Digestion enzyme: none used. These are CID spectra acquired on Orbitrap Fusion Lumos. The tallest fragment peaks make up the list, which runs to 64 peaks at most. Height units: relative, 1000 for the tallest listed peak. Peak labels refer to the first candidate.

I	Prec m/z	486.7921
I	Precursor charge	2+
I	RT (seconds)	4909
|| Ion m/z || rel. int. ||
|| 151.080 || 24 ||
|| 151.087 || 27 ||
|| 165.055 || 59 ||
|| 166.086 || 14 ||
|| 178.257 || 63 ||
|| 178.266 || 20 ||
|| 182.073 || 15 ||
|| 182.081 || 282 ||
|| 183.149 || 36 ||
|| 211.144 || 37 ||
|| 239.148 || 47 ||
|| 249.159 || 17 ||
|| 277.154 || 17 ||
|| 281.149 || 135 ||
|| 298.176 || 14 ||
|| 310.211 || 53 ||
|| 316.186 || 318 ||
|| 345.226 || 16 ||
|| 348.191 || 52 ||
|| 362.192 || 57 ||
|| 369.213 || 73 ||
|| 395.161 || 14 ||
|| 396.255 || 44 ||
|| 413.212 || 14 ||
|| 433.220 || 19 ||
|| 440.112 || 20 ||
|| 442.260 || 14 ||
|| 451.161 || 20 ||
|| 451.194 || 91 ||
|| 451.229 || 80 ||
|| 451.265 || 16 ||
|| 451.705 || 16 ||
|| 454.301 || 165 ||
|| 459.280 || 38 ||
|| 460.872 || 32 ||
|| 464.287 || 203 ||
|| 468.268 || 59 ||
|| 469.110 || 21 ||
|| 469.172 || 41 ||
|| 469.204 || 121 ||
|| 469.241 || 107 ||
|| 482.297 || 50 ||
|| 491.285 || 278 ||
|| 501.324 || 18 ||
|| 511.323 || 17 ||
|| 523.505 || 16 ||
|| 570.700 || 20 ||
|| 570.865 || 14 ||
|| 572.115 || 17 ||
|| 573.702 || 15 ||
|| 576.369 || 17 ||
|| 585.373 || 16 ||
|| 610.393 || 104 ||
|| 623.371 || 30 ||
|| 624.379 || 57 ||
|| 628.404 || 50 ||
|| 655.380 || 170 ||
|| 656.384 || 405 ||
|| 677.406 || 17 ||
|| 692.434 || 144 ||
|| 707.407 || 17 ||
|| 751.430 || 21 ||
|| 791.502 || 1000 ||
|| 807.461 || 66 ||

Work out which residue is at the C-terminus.
Tyrosine, written Y.

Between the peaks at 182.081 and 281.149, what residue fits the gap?
The peaks are 99.068 apart, matching valine (V) with residue mass 99.068.

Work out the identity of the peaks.
  182.081 y1 +Y
  281.149 y2 +V
  491.285 y4 +PI
  211.144 b2 +LP
  369.213 b4 +TG
  482.297 b5 +I
  692.434 b7 +PI
  791.502 b8 +V
  464.287 b5-H2O
  183.149 a2
  454.301 a5
  310.211 int. PIV

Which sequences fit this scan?
* LPTGIPIVY (very strong)
Probable co-eluting peptide: IYAPPLPSL/2 at m/z 485.78, with b2 277.154, y3 316.186, b3 348.191, y6 623.371, b6 655.380